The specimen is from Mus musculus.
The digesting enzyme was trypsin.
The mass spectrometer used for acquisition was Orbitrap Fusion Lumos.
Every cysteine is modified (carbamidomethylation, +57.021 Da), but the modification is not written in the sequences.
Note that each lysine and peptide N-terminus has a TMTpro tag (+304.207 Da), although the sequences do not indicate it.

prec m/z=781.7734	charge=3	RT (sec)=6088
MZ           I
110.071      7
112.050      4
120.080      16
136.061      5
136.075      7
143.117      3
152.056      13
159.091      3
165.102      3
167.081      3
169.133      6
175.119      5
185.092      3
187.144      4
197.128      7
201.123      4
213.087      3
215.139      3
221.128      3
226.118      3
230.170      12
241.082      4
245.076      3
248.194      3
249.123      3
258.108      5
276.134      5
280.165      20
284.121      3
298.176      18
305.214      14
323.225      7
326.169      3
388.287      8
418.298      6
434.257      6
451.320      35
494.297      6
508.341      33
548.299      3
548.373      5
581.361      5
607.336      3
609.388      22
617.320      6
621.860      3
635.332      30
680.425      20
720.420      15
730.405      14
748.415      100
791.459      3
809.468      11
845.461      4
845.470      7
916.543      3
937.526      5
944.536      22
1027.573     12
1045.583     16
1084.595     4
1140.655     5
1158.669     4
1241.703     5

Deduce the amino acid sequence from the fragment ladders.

The precursor, m/z 781.7734 with charge state 3+, has neutral mass 2342.298 Da.

y ladder, read from the C-terminal end, beginning with water plus a proton (19.018):
y1 451.320: +432.302 = K(+304.21)
y2 508.341: +57.021 = G
y3 609.388: +101.047 = T
y4 680.425: +71.037 = A
y5 809.468: +129.043 = E
y6 937.526: +128.058 = Q
y7 1084.595: +147.069 = F
What remains between the final y ion and the whole peptide (MH+)? 1258.71 = residues left unassigned

From a start of one proton (1.007), the b ions read from the N-terminal end:
b1 434.257: +433.250 = E with the terminal +304.21
b? 548.299: +114.042 = a gap consistent with N, or G + G
b? 635.332: +87.033 = S
b? 748.415: +113.083 = L/I
b? 845.470: +97.055 = P
b? 944.536: +99.066 = V
b? 1045.583: +101.047 = T
b? 1158.669: +113.086 = L/I

From b 1158.669, y 1084.595 and the neutral mass: 101.05 = T

Partial sequence: E<gap 114.042>SLPVTLTFQEATGK. L stands for leucine or isoleucine, which have the same mass.

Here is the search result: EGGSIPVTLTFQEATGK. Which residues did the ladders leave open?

Gap 114.042 -> GG (114.043)
The peptide's calculated mass is 2342.298 Da.

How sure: almost certain, 99%
Fragment assignments:
- 120.080: imm. F
- 169.133: internal PV-28
- 187.144: internal TL-28
- 197.128: internal PV
- 201.123: internal SI
- 215.139: internal TL
- 221.128: internal TF-28
- 249.123: internal TF
- 258.108: internal QE
- 276.134: internal FQ
- 280.165: internal SIP-18
- 298.176: internal SIP
- 305.214: tag ion
- 434.257: b1
- 451.320: y1
- 508.341: y2
- 548.299: b3
- 607.336: a4
- 609.388: y3
- 617.320: b4-18
- 635.332: b4
- 680.425: y4
- 720.420: a5
- 730.405: b5-18
- 748.415: b5
- 791.459: y5-18
- 809.468: y5
- 845.470: b6
- 916.543: a7
- 937.526: y6
- 944.536: b7
- 1027.573: b8-18
- 1045.583: b8
- 1084.595: y7
- 1140.655: b9-18
- 1158.669: b9
- 1241.703: b10-18